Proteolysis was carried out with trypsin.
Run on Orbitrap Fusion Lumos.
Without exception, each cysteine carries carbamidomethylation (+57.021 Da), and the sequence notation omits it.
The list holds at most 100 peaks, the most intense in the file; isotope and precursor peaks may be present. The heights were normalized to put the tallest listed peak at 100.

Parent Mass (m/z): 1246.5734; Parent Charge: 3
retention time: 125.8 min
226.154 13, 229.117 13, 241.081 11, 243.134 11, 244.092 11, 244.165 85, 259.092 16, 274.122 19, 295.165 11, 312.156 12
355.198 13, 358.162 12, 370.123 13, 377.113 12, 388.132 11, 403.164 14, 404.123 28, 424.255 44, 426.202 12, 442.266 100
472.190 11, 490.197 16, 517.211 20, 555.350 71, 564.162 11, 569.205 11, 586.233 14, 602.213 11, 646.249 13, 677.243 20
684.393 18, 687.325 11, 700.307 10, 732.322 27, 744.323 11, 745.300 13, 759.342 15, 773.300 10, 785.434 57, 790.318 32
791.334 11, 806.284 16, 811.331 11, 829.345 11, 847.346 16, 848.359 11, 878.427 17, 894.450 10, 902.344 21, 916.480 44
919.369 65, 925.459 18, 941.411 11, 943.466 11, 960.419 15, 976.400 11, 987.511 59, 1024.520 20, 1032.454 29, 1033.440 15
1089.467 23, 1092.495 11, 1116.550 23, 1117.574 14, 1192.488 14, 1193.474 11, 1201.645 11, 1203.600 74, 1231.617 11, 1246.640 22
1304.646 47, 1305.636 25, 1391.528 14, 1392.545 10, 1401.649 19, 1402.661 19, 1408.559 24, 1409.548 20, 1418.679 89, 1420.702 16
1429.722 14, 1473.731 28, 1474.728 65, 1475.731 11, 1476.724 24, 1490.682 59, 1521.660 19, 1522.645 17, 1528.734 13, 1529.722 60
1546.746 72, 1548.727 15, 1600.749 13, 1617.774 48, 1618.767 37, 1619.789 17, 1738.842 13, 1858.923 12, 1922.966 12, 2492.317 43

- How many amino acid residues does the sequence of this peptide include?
  Its length is 32 residues.

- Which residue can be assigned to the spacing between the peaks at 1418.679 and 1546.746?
  They sit 128.067 apart, and that matches glutamine (Q) (residue mass 128.059).

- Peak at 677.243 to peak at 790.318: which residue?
  The two peaks differ by 113.075; this matches leucine or isoleucine (L/I), residue mass 113.084.

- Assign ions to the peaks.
  y4	442.266
y13	1418.679
y2	244.165
y11	1203.600
y14	1546.746
y5	555.350
b7	919.369
y14-NH3	1529.722
y9	987.511
y7	785.434
y15	1617.774
y12	1304.646
y4-H2O	424.255
y8	916.480
y15 isotope	1618.767
b6	790.318
b8	1032.454
CNE internal	404.123
b11	1408.559
y10	1116.550
b7-NH3	902.344
b5	677.243
b4	517.211
y13-NH3 isotope	1402.661
y13-NH3	1401.649
b12	1521.660
b2	274.122
y6	684.393
EE internal	259.092
ELCS internal	490.197
b9	1192.488
ECI internal	403.164
b11-NH3	1391.528
VE internal	229.117
y15-NH3	1600.749
y14-H2O	1528.734
y2-H2O	226.154
CSE internal	377.113
VEE internal	358.162
IE internal	243.134
EE-H2O internal	241.081
NE internal	244.092
b6-NH3	773.300

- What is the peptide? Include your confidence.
  ICNECIELCSEIVEEELAQNTSEAMTELPTPK
Conf.: firm
Also possible: none in contention